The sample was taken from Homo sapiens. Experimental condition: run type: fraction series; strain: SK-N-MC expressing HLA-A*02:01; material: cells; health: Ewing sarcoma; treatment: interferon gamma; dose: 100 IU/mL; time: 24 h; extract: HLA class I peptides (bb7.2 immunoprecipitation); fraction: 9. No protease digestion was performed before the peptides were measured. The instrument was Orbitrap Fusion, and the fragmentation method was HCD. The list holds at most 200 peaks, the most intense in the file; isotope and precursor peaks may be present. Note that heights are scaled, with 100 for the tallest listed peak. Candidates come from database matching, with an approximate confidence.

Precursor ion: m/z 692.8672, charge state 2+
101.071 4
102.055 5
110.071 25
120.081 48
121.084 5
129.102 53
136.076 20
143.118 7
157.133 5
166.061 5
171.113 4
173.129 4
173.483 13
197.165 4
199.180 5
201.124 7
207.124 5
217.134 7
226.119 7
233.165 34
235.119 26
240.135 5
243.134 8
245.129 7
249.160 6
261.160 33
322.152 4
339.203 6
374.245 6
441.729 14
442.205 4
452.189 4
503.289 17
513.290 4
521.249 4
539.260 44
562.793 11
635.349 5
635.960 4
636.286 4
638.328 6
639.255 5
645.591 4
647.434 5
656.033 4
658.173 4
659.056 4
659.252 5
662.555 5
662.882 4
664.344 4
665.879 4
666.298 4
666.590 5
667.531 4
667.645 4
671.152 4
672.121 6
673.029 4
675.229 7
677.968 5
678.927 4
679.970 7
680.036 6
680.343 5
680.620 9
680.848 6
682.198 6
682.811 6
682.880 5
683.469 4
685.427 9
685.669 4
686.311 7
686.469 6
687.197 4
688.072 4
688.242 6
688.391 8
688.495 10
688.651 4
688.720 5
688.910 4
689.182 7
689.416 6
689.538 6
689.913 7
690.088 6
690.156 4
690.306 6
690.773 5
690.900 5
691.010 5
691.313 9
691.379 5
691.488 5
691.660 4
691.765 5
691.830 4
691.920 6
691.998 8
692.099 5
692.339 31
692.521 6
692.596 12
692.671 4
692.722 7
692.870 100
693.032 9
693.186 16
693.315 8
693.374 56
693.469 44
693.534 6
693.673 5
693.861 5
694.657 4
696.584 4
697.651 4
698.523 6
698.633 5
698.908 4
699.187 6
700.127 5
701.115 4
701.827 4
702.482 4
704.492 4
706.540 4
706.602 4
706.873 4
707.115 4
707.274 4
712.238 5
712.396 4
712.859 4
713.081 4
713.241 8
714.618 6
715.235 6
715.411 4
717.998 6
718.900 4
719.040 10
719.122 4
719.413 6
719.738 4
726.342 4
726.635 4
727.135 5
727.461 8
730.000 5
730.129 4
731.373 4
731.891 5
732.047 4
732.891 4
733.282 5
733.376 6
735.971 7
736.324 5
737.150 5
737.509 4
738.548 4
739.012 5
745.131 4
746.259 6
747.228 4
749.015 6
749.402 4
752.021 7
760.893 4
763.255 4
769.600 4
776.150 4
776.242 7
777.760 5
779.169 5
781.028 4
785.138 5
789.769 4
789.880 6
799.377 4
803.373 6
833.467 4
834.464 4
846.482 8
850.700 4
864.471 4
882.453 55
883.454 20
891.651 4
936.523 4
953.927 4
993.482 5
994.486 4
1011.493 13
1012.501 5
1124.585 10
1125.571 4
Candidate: FLIEPFVPHSQA [very high]
PTMs: none | Elemental formula: C67H97N15O17 | Calculated monoisotopic mass: 1383.7187 Da | Precursor mass error: +0.8 ppm | Matched intensity: 30% | Bond coverage: 6 of 11 | Source protein: ATP-citrate synthase (ACLY, P53396) | Position in protein: 105-116 | Species: Homo sapiens | Precursor neutral mass: 1383.720 Da
Fragment ions:
mz,ion
101.071,imm. Q
102.055,imm. E
110.071,imm. H
120.081,imm. F
121.084,imm. F isotope
233.165,a2
261.160,b2
322.152,int. PHS
374.245,b3
441.729,y8 2+
442.205,y4
503.289,b4
521.249,y5-H2O
539.260,y5
562.793,y10 2+
638.328,y6
692.870,precursor 2+
846.482,b7
882.453,y8
883.454,y8 isotope
993.482,y9-H2O
994.486,y9-H2O isotope
1011.493,y9
1012.501,y9 isotope
1124.585,y10